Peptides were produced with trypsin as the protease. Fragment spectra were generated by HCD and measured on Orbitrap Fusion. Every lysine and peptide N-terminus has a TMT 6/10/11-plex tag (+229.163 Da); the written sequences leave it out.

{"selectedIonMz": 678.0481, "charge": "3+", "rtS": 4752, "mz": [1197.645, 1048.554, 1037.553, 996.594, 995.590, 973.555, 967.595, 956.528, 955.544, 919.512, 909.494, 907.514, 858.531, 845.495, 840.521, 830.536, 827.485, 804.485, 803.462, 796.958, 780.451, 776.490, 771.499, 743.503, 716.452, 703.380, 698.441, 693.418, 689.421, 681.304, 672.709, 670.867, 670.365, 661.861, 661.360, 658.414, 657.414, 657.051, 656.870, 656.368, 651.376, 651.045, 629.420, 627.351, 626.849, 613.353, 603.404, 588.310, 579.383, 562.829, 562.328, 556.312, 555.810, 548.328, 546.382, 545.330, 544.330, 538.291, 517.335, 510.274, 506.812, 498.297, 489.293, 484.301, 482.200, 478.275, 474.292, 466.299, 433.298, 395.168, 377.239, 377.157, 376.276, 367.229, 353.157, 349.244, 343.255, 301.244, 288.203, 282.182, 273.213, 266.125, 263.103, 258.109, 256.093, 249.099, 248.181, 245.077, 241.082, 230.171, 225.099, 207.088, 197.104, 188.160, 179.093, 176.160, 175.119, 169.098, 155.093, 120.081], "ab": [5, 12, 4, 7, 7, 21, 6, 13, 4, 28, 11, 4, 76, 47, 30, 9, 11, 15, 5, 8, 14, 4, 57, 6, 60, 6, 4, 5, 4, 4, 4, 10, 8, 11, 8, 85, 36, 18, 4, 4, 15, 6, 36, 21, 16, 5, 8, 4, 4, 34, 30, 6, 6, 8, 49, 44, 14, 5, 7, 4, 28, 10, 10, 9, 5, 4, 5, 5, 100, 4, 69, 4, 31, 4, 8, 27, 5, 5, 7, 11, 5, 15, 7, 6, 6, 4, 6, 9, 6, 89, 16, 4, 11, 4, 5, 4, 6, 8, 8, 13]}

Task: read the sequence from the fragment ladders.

The precursor ion at m/z 678.0481 carries charge 3+, so its neutral mass is 2031.122 Da.

y ladder from the C-terminus, baseline water + proton = 19.018:
y1 376.276: +357.258 = K(+229.16)
y2 433.298: +57.022 = G
y3 546.382: +113.084 = L/I
y4 693.418: +147.036 = M(+15.99)
y5 780.451: +87.033 = S
y6 909.494: +129.043 = E
y7 1037.553: +128.059 = Q
Last y ion to whole peptide (MH+): 994.58 = unidentified residues

Reading from the N-terminal end, the b series starts at a proton (1.007):
b1 377.239: +376.232 = F with the terminal +229.16
b2 474.292: +97.053 = P
b3 545.330: +71.038 = A
b4 658.414: +113.084 = L/I
b5 771.499: +113.085 = L/I
b6 858.531: +87.032 = S
b7 995.590: +137.059 = H

FPALLSHQESM[Oxidation]IGK matches; calculated mass 2031.123 Da. Telling L from I takes more than these masses.

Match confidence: 0.99
Fragment annotation:
* 376.28 = y1
* 433.30 = y2
* 546.38 = y3
* 693.42 = y4
* 780.45 = y5
* 909.49 = y6
* 1037.55 = y7
* 377.24 = b1
* 474.29 = b2
* 545.33 = b3
* 658.41 = b4
* 771.50 = b5
* 858.53 = b6
* 995.59 = b7
* 498.30 = b7 2+
* 562.33 = b8 2+
* 626.85 = b9 2+
* 670.37 = b10 2+
* 629.42 = y4-CH4SO
* 716.45 = y5-CH4SO
* 845.50 = y6-CH4SO
* 973.56 = y7-CH4SO
* 510.27 = y7-H2O 2+
* 1197.65 = y9-CH4SO
* 840.52 = b6-H2O
* 489.29 = b7-H2O 2+
* 661.36 = b10-H2O 2+
* 349.24 = a1
* 517.34 = a3
* 743.50 = a5
* 830.54 = a6
* 967.60 = a7
* 169.10 = internal-PA
* 197.10 = internal-SH-CO
* 207.09 = internal-SH-H2O
* 225.10 = internal-SH
* 258.11 = internal-QE
* 266.13 = internal-HQ
* 282.18 = internal-PAL
* 353.16 = internal-SHQ
* 377.16 = internal-HQE-H2O
* 395.17 = internal-HQE
* 482.20 = internal-SHQE
* 120.08 = immonium F
* 230.17 = whole tag
* 562.83 = b8 2+ isotope
* 627.35 = b9 2+ isotope
* 661.86 = b10-H2O 2+ isotope
* 670.87 = b10 2+ isotope
* 996.59 = b7 isotope